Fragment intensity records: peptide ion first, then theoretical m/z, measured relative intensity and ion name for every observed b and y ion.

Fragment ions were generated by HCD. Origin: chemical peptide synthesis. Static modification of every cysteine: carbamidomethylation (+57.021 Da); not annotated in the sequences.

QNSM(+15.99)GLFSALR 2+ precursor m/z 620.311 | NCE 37
175.119 41 y1
243.109 11 b2
288.203 10 y2
330.141 4 b3
359.240 15 y3
446.272 47 y4
593.341 100 y5
706.425 21 y6
763.446 89 y7
910.482 4 y8
997.514 7 y9
1111.556 2 y10

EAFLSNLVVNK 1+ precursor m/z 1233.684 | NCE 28
261.156 10 y2
348.155 18 b3
360.224 22 y3
459.293 46 y4
461.239 17 b4
548.271 9 b5
572.377 26 y5
662.314 27 b6
686.420 21 y6
773.452 38 y7
775.398 100 b7
874.467 75 b8
886.536 14 y8
973.535 26 b9
1033.604 14 y9
1087.578 6 b10
1104.641 5 y10

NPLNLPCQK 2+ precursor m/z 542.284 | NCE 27
147.113 32 y1
212.103 20 b2
275.171 18 y2
325.187 31 b3
380.195 1 y6^2+
435.202 7 y3
436.737 13 y7^2+
439.230 12 b4
485.263 64 y8^2+
532.255 100 y4
552.314 36 b5
645.339 28 y5
649.367 5 b6
759.382 65 y6
809.397 5 b7
872.466 45 y7
937.456 4 b8
969.519 3 y8

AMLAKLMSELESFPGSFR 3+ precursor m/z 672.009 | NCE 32
175.119 5 y1
203.085 14 b2
282.150 29 y5^2+
316.169 6 b3
322.187 2 y2
355.685 3 y6^2+
387.206 4 b4
409.219 2 y3
466.241 11 y4
488.254 2 b9^2+
515.301 2 b5
563.294 100 y5
628.385 4 b6
710.362 12 y6
759.426 5 b7
797.394 29 y7
846.458 2 b8
906.472 1 y16^2+
926.437 14 y8
975.500 13 b9
1039.521 2 y9
1088.584 4 b10
1255.595 1 y11

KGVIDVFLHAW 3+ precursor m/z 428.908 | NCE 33
186.124 3 b2
205.097 7 y1
276.134 6 y2
285.192 24 b3
337.176 12 y5^2+
398.276 31 b4
413.193 40 y3
513.303 100 b5
526.277 28 y4
612.372 29 b6
673.346 25 y5
759.440 1 b7
772.414 2 y6
872.524 1 b8

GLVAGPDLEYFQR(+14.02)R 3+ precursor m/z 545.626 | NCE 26
171.113 14 b2
270.181 11 b3
341.218 2 b4
513.280 7 y7^2+
619.320 14 y9^2+
647.831 61 y10^2+
683.349 100 y11^2+
732.883 46 y12^2+

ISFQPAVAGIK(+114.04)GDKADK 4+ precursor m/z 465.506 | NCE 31
147.113 12 y1
201.123 10 b2
262.140 9 y2
330.186 11 y8^3+
333.177 8 y3
348.192 3 b3
349.193 1 y9^3+
372.872 3 y10^3+
438.233 24 y7^2+
461.272 13 y4
461.925 9 y13^3+
476.250 61 b4
494.775 18 y8^2+
523.285 59 y9^2+
533.295 1 b15^3+
558.804 100 y10^2+
573.303 18 b5
576.299 2 y5
608.338 60 y11^2+
633.320 32 y6
643.857 9 y12^2+
644.340 25 b6
692.383 41 y13^2+
743.409 4 b7
756.412 2 y14^2+
875.458 20 y7
988.542 3 y8
1045.564 9 y9
1116.601 5 y10
1215.669 1 y11

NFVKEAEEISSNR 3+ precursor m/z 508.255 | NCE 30
175.119 4 y1
232.117 3 y4^2+
288.659 3 y5^2+
289.162 4 y2
376.194 17 y3
409.706 2 b7^2+
463.226 100 y4
474.227 1 b8^2+
489.282 3 b4
576.310 33 y5
581.789 2 y10^2+
618.325 3 b5
689.362 5 b6
705.353 18 y6
818.404 8 b7
834.395 4 y7
905.432 5 y8
947.447 14 b8
1034.475 2 y9